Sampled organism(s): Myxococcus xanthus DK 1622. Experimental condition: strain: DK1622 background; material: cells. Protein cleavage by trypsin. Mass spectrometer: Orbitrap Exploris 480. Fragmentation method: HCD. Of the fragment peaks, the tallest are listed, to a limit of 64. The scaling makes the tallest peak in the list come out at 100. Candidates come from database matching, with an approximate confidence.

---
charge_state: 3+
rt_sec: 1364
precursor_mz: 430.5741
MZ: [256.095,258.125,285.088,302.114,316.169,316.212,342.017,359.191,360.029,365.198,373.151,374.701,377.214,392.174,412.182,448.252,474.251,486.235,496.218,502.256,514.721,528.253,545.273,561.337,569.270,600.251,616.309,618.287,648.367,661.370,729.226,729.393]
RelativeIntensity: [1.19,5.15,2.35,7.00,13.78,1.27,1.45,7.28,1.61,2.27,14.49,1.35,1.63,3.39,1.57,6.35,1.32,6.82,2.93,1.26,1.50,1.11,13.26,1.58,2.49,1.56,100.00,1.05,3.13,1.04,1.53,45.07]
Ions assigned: 377.21 -> y3 +TTR; 448.25 -> y4 +A; 561.34 -> y5 +I; 648.37 -> y6 +S; 316.17 -> y6-NH3++; 412.18 -> b4-H2O
Candidate peptides:
1) EQTAVLSIATTR [very likely, 90%]
Modified residues: none
Error: +1.4 ppm
Bonds covered: 4 of 11
Taxon: Myxococcus xanthus
Order not shown by the fragments: E1-L6, T10-R12
Likely interfering peptide: MLAWDPK, 2+, precursor 430.72. Ions: 359.19 -> y3; 545.27 -> y4; 616.31 -> y5; 729.39 -> y6